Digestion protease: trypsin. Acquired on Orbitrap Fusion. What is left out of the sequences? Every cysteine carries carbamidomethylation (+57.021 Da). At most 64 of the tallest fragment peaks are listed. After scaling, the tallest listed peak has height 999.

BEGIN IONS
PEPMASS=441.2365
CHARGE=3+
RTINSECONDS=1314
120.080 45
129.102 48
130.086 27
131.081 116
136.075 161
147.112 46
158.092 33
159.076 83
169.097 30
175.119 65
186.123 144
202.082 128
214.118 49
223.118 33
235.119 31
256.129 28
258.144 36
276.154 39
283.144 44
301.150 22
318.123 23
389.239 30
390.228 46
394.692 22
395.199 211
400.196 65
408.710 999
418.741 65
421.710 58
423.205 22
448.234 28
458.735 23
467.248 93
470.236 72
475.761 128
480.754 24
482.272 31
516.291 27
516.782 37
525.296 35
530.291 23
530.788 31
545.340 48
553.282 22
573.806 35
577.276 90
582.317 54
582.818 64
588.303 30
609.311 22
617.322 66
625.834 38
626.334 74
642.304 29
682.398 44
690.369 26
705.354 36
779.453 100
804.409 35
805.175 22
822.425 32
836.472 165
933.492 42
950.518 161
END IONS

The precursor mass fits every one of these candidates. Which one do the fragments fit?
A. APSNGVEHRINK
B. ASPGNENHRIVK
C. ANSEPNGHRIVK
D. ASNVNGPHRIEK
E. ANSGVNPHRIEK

Candidate D: ASNVNGPHRIEK. Matched fragment ions of the b and y series: 6 for A, 6 for B, 4 for C, 16 for D and 10 for E.

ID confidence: 0.99
Peak identities:
* 147.112 = y1
* 276.154 = y2
* 389.239 = y3
* 545.340 = y4
* 682.398 = y5
* 779.453 = y6
* 390.228 = y6++
* 836.472 = y7
* 418.741 = y7++
* 950.518 = y8
* 475.761 = y8++
* 525.296 = y9++
* 582.317 = y10++
* 625.834 = y11++
* 159.076 = b2
* 588.303 = b11++
* 129.102 = y1-H2O
* 130.086 = y1-NH3
* 258.144 = y2-H2O
* 933.492 = y8-NH3
* 467.248 = y8-NH3++
* 516.291 = y9-H2O++
* 516.782 = y9-NH3++
* 573.806 = y10-NH3++
* 617.322 = y11-NH3++
* 131.081 = a2
* 301.150 = int SNV
* 582.818 = y10++ isotope